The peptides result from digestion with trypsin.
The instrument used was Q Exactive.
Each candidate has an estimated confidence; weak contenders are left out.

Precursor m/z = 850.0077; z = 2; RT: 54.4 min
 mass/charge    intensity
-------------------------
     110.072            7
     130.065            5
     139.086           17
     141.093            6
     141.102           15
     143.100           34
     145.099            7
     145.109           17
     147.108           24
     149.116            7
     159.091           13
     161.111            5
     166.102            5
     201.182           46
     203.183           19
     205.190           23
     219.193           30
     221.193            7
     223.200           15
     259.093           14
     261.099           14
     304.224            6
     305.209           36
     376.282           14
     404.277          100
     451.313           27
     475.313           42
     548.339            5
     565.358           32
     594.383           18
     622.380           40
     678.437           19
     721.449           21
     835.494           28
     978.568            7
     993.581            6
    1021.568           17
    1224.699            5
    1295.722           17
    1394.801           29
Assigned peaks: {"159.09": "immonium W", "305.21": "tag ion", "376.28": "a1", "404.28": "b1", "451.31": "y1", "475.31": "b2", "565.36": "y2", "594.38": "a3", "622.38": "b3", "678.44": "y3", "721.45": "b4", "835.49": "b5", "978.57": "y5", "1021.57": "b6", "1224.70": "y7", "1295.72": "y8"}
Ranking:
- [+304.2054]-VAFVNWINK[+304.2054] [99%]
Mods: an iTRAQ 8-plex tag on the N-terminus and an iTRAQ 8-plex tag on K9
Precursor error: -4.1 ppm
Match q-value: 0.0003
Measured neutral mass: 1698.001 Da
Residues the ladder does not order: none